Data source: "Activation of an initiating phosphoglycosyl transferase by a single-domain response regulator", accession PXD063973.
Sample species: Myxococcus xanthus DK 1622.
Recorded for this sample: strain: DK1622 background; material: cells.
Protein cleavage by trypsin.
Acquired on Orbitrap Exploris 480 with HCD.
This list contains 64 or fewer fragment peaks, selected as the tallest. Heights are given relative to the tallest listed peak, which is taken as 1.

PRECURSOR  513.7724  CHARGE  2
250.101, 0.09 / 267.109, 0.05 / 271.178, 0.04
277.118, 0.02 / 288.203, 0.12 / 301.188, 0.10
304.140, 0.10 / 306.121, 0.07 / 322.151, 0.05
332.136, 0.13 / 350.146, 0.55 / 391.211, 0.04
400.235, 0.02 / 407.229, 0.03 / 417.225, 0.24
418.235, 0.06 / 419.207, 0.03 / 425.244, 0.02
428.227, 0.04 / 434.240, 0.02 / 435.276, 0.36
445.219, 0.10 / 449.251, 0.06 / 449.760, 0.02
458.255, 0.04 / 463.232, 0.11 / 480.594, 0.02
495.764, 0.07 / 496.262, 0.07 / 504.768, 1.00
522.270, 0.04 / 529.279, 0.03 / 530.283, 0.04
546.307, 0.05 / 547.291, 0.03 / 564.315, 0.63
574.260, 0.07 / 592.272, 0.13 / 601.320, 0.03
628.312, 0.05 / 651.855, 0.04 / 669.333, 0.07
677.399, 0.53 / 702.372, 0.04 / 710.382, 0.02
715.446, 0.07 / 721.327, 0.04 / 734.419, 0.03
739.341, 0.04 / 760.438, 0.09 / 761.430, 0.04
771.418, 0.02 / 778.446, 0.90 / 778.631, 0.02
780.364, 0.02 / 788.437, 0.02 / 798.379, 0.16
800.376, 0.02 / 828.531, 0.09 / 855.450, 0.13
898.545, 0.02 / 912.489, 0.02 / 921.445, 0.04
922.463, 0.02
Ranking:
1. [-17.0265]-QHTLEFLR - secure
Molecular formula: C47H71N13O13
Theoretical neutral mass: 1025.5294 Da
Explained intensity: 70%
Cleavages seen: 6 of 7
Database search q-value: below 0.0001
Protein: Asparagine--tRNA ligase (asnS, Q1DA04)
Position in protein: 115-122
Protein's organism: Myxococcus xanthus
Stretches of unproven order: L7-R8
Ion assignments:
y2+ +LR: 288.203
y3+ +F: 435.276
y4+ +E: 564.315
y5+ +L: 677.399
y6+ +T: 778.446
y7++ +H: 458.255
b3+ +[-17.0265]-QHT: 350.146
b4+ +L: 463.232
b5+ +E: 592.272
b6+ +F: 739.341
y2-NH3+: 271.178
y4-H2O+: 546.307
y4-NH3+: 547.291
y6-H2O+: 760.438
y7-H2O++: 449.251
b3-H2O+: 332.136
b4-H2O+: 445.219
b5-H2O+: 574.260
b6-H2O+: 721.327
a3+: 322.151
p-H2O++: 504.768
EF internal: 277.118